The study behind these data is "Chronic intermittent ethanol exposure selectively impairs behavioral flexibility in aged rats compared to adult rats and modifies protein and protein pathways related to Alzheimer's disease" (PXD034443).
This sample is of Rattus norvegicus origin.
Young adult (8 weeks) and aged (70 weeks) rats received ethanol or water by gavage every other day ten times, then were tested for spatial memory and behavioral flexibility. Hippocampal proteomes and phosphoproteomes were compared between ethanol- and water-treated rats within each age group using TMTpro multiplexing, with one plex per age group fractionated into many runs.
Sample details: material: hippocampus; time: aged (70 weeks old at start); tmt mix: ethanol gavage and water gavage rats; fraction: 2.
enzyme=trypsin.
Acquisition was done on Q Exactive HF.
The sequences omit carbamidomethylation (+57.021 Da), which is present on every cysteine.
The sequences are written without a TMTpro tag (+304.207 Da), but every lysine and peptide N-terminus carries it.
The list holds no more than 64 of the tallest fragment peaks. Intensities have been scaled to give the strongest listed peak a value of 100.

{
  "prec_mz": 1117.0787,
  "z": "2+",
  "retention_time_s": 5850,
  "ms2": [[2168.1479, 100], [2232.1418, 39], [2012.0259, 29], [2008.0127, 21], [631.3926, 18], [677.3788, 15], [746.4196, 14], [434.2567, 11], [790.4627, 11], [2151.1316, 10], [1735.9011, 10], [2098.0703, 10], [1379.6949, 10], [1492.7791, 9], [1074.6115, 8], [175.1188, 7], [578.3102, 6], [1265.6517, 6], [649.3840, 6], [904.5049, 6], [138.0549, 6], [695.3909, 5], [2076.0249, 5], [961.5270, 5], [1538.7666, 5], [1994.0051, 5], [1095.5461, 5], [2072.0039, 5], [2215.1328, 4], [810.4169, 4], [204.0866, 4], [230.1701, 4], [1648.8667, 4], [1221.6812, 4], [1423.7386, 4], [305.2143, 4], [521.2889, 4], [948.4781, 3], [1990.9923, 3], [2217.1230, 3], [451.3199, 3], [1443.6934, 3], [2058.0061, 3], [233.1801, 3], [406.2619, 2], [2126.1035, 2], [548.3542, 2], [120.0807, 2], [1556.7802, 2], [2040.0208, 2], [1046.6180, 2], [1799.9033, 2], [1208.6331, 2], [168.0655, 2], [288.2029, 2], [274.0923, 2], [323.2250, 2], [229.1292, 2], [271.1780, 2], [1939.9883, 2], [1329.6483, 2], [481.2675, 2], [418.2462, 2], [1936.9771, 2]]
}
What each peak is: y1+ +R = 175.1188; y2+ +L = 288.2029; y4+ +LF = 548.3542; y5+ +M[+15.9949] = 695.3909; y6+ +D = 810.4169; y11+ = 1329.6483; y12+ +N = 1443.6934; y13+ +I = 1556.7802; y16+ +SGV = 1799.9033; b1+ +E = 434.2567; b2+ +S = 521.2889; b3+ +G = 578.3102; b4+ +V = 677.3788; b5+ +I = 790.4627; b6+ +N = 904.5049; b7+ +G = 961.5270; b8+ +L = 1074.6115; b9+ +F = 1221.6812; b11+ +SD = 1423.7386; b12+ +D = 1538.7666; y2-NH3+ = 271.1780; y3-NH3+ = 418.2462; y5-CH4SO+ = 631.3926; y6-CH4SO+ = 746.4196; y8-CH4SO+ = 948.4781; y9-CH4SO+ = 1095.5461; y10-CH4SO+ = 1208.6331; y11-CH4SO+ = 1265.6517; y12-CH4SO+ = 1379.6949; y13-CH4SO+ = 1492.7791; y15-CH4SO+ = 1648.8667; y16-CH4SO+ = 1735.9011; a1+ = 406.2619; a4+ = 649.3840; a8+ = 1046.6180; imm F = 120.0807; cleaved tag = 305.2143
Sequences that fit: {"ESGVINGLFSDDM[+15.9949]LFLR": "99%"}
PTMs: oxidation on M13
Formula: C93[13C]7H158N22[15N]2O31S
Bond coverage: 14 of 16
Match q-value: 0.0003
Protein: WD repeat domain 47 (Wdr47, G3V9M3)
Position in protein: 37-53
Protein's organism: Rattus norvegicus
Measured neutral mass: 2232.143 Da